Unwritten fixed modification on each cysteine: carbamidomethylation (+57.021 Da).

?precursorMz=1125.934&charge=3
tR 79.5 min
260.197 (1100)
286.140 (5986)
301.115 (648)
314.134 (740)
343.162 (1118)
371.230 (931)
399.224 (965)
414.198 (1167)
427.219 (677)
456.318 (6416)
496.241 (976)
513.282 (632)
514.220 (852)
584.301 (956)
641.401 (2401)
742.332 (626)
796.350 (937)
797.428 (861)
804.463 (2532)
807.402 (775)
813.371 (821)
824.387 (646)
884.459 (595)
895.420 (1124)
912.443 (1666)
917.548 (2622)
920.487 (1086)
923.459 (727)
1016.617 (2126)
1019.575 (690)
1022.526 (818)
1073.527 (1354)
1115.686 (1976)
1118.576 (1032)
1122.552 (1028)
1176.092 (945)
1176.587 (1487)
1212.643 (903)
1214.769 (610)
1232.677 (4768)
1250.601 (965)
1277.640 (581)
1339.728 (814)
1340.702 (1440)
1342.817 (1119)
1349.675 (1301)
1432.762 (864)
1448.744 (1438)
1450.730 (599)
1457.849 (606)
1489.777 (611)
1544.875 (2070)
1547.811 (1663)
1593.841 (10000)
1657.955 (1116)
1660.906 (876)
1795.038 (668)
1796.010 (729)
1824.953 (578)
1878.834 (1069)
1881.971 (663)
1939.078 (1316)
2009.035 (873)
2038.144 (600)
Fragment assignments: [(260.197, "y2"), (456.318, "y4"), (641.401, "y6"), (804.463, "y7"), (917.548, "y8"), (1016.617, "y9"), (1115.686, "y10"), (1214.769, "y11"), (1342.817, "y12"), (1457.849, "y13"), (1544.875, "y14"), (1657.955, "y15"), (1795.038, "y16"), (1939.078, "y18"), (2038.144, "y19"), (1019.575, "y19²⁺"), (1232.677, "y23²⁺"), (286.140, "b3"), (399.224, "b4"), (584.301, "b6"), (813.371, "b8"), (912.443, "b9"), (496.241, "b5-NH3"), (796.350, "b8-NH3"), (895.420, "b9-NH3"), (1122.552, "b22-NH3²⁺"), (371.230, "a4"), (301.115, "internal-NAD"), (314.134, "internal-PDT"), (343.162, "internal-DLN"), (414.198, "internal-DLNA"), (427.219, "internal-PDTI")]
Shortlist:
1. AVDLNADNVPDTIVGSHLSDQVVVLYGQPVIK - 0.99
Intensity explained: 58%; Bonds covered: 20 of 31; Protein match: Integrin alpha-2 domain-containing protein (DPMN_058602, A0A9D4C2H5); Location: 341-372; Observed mass: 3374.780 Da; Order not fixed by the main ion series: A1-D3, N5-A6, D7-N8, P10-I13, G15-S16, G27-Q28, P29-V30, I31-K32

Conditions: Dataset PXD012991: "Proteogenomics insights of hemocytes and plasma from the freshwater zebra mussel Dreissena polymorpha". The biological material was derived from Dreissena polymorpha. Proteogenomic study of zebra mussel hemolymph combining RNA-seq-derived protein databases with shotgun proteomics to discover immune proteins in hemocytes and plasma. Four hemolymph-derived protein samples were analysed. The proteins had been digested by trypsin. These spectra were measured on Q Exactive.